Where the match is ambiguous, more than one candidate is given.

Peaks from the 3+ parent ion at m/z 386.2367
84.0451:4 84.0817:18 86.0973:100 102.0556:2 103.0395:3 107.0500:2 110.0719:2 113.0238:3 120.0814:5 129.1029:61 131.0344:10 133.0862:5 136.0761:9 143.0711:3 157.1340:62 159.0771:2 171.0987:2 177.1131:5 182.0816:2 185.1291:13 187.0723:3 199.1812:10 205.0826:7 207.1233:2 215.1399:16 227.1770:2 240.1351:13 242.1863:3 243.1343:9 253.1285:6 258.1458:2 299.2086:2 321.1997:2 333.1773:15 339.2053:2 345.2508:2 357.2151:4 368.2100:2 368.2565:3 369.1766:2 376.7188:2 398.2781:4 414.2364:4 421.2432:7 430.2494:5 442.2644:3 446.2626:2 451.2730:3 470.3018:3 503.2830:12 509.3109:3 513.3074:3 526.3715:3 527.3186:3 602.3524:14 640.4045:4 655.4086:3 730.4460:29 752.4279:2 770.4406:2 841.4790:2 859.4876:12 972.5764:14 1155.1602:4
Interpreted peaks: y2 +DA 205.08, y3 +K 333.18, y4 +I 446.26, y5 +G 503.28, y6 +V 602.35, y7 +K 730.45, y8 +E 859.49, y8 2+ 430.25, y9 +I 972.58, b2 +AL 185.13, y2-H2O 187.07, y7-NH3 2+ 357.22, y8-H2O 841.48, y8-H2O 2+ 421.24, a2 157.13, int(LI-CO) 199.18, int(IE-CO) 215.14, int(LI) 227.18, int(EK-H2O) 240.14, int(IK) 242.19, int(IE) 243.13, int(EK) 258.15, int(GIK) 299.21, int(KVGI) 398.28, int(EKVG) 414.24, int(IEKV) 470.30, immonium E-H2O 84.05, immonium K-NH3 84.08, immonium L/I 86.10, immonium E 102.06
Proposed peptide: ALIEKVGIKDA, 99%
Mods: none
Theoretical neutral mass: 1155.6863 Da
Precursor error: +1.7 ppm
Share of listed intensity explained: 70%
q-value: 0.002
From protein: WD repeat-containing protein 35 (WDR35, Q9P2L0)
Taxon: Homo sapiens
Measured neutral mass: 1155.688 Da
Residues the ladder does not order: A1-L2, D10-A11

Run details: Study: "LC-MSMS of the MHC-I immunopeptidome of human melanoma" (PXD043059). This one is from Homo sapiens. Conditions of this sample: extract: MHC class I immunoprecipitated peptides. Data were acquired on peptides that had not been treated with a protease. Recorded on orbitrap.